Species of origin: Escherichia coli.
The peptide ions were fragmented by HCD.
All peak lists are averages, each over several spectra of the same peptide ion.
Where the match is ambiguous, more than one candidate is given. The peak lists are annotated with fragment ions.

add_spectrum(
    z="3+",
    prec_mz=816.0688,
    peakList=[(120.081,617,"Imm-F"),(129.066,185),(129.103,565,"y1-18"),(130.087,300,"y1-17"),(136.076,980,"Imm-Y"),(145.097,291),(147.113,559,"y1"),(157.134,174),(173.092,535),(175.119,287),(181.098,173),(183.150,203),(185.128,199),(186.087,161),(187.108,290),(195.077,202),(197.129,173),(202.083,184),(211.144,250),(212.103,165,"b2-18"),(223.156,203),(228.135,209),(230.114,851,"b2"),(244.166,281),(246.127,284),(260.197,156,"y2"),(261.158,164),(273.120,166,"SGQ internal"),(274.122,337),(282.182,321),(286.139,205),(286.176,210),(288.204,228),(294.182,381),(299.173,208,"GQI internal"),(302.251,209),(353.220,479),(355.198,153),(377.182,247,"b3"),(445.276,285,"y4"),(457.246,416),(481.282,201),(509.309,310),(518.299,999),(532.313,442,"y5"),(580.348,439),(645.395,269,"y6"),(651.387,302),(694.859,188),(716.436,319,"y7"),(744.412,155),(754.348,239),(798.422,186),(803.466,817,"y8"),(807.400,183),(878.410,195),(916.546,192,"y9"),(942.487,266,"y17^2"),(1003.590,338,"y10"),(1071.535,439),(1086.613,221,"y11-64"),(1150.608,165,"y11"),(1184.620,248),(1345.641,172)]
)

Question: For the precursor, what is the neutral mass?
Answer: First m/z − 1.00728, then × 3: 2445.185 Da.

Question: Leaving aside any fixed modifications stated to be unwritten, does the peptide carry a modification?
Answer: Yes. Modification list: oxidation on M12.

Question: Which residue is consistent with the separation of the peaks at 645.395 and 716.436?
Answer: The residue mass of alanine (A) is 71.037, which matches the gap of 71.041.

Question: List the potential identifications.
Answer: TQFADNSLQYQM[Oxidation]SLSALSGQIK 99%

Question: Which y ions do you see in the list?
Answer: y1, y2, y4, y5, y6, y7, y8, y9, y10, y11 and y17.

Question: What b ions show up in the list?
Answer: b2 and b3.

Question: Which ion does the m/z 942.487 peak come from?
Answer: m/z 942.487 corresponds to y17^2, i.e. the last 17 residues (NSLQYQMSLSALSGQIK), charge 2+.